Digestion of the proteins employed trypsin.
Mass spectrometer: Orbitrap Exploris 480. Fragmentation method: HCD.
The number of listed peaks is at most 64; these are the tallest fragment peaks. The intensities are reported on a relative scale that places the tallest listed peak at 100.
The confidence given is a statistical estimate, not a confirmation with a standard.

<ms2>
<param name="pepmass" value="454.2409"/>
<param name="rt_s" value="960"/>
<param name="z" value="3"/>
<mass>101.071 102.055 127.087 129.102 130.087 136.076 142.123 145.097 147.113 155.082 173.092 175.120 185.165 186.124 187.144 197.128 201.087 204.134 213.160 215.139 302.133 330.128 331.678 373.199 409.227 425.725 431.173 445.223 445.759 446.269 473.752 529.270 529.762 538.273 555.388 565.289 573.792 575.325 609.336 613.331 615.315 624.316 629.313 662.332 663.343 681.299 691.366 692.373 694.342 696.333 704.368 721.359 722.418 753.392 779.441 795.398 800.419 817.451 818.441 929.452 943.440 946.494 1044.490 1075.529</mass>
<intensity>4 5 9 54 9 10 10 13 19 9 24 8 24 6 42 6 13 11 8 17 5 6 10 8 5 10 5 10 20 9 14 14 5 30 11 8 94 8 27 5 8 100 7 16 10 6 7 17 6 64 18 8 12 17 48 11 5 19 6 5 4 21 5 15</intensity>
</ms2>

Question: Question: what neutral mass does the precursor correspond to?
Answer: The calculation (m/z − 1.00728) × 3 returns 1359.701 Da.

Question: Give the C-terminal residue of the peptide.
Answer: Lysine, written K.

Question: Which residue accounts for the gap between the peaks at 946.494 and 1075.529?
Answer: The spacing comes out at 129.035. That corresponds to glutamate (E), residue mass 129.043.

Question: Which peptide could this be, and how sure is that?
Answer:
1) ITAEELERSQGK (0.99)

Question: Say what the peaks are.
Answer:
101.07: immonium Q
102.06: immonium E
129.10: y1-18
130.09: y1-17
145.10: internal-TA-28
147.11: y1
155.08: internal-TA-18
173.09: internal-TA
186.12: y2-18
187.14: a2
197.13: b2-18
201.09: internal-AE
204.13: y2
215.14: b2
302.13: internal-TAE
330.13: internal-AEE
409.23: y7(2+)
473.75: y8(2+)
529.27: y9-18(2+)
529.76: y9-17(2+)
538.27: y9(2+)
573.79: y10(2+)
575.33: y5
615.32: y11-18(2+)
624.32: y11(2+)
704.37: y6
800.42: y7-17
817.45: y7
946.49: y8
1075.53: y9

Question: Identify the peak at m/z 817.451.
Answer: The annotation at m/z 817.451 is y7, which stands for the last 7 residues (LERSQGK), charge 1+.

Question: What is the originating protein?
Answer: TonB-dependent receptor plug (Celly_0153, F0RGG3, Cellulophaga lytica), residues 56 to 67.